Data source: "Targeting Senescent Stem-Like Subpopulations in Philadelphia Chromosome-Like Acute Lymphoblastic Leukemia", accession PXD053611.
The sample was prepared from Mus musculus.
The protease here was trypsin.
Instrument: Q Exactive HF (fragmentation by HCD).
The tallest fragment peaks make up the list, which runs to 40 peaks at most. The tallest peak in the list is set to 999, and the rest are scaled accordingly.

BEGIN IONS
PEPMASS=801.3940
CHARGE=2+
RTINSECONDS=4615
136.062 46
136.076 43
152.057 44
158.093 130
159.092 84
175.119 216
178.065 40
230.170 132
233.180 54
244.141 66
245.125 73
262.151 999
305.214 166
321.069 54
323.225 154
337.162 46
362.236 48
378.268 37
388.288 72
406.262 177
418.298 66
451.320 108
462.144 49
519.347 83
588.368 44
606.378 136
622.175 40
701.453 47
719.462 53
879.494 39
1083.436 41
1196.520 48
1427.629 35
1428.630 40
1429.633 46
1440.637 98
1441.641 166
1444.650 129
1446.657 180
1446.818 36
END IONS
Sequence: [TMTpro]-TISLC[Carbamidomethyl]C[Carbamidomethyl]WDSR
Chance of being right: 99%
Elemental formula: C61[13C]7H109N17[15N]2O21S2
Explained intensity: 62%
Bonds covered: 7 of 9
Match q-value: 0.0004
Species: Mus musculus
Stretches of unproven order: C6-D8
Ion assignments: 262.151 = y2+, 175.119 = y1+, 406.262 = b1+, 305.214 = whole tag, 606.378 = b3+, 158.093 = y1-NH3+, 159.092 = immonium W, 519.347 = b2+, 245.125 = y2-NH3+, 244.141 = y2-H2O+, 321.069 = internal-C[Carbamidomethyl]C[Carbamidomethyl], 719.462 = b4+, 462.144 = internal-C[Carbamidomethyl]WD, 1196.520 = y9+, 701.453 = b4-H2O+, 588.368 = b3-H2O+, 1083.436 = y8+, 622.175 = internal-C[Carbamidomethyl]C[Carbamidomethyl]WD, 879.494 = b5+, 378.268 = a1+